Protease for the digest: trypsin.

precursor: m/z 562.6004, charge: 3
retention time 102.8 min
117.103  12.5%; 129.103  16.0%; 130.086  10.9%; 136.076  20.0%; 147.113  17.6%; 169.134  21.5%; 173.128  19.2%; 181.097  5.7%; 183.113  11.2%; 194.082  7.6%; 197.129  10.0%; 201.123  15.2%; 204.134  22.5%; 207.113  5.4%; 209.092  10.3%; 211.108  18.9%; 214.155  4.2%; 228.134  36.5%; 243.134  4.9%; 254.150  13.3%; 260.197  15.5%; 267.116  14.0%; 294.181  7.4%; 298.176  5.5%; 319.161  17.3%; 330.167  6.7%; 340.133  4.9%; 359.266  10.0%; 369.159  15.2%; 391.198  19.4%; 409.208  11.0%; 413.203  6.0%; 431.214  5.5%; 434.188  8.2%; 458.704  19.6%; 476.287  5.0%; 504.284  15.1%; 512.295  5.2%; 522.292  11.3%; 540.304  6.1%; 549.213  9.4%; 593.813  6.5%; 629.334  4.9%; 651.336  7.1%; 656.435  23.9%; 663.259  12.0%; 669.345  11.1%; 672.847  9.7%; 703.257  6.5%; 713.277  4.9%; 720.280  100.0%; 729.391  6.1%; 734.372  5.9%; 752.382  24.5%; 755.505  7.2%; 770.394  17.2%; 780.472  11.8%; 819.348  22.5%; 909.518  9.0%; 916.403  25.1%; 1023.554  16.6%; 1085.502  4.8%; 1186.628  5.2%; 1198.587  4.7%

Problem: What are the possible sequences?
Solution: {"EPISLETPVGNDDDGK": "99%"}

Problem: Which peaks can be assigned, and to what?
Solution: [(129.103, "y1-H2O"), (130.086, "y1-NH3"), (147.113, "y1"), (169.134, "int PV-CO"), (173.128, "int IS-CO"), (183.113, "int IS-H2O"), (197.129, "int PV"), (201.123, "int IS"), (204.134, "y2"), (209.092, "b2-H2O"), (243.134, "int LE"), (254.150, "int PVG"), (298.176, "int PIS"), (319.161, "y3"), (330.167, "int SLE"), (409.208, "b4-H2O"), (431.214, "int SLET"), (434.188, "y4"), (458.704, "y9^2"), (522.292, "b5-H2O"), (540.304, "b5"), (549.213, "y5"), (651.336, "b6-H2O"), (663.259, "y6"), (669.345, "b6"), (703.257, "y7-NH3"), (720.280, "y7"), (752.382, "b7-H2O"), (770.394, "b7"), (819.348, "y8"), (916.403, "y9")]
Likely also present: VQLSAYNEGNHIVIK, charge 3, m/z 562.31; its peaks: b2 228.134, y2 260.197, y3 359.266, y7 780.472, y8 909.518, y9 1023.554, y10 1186.628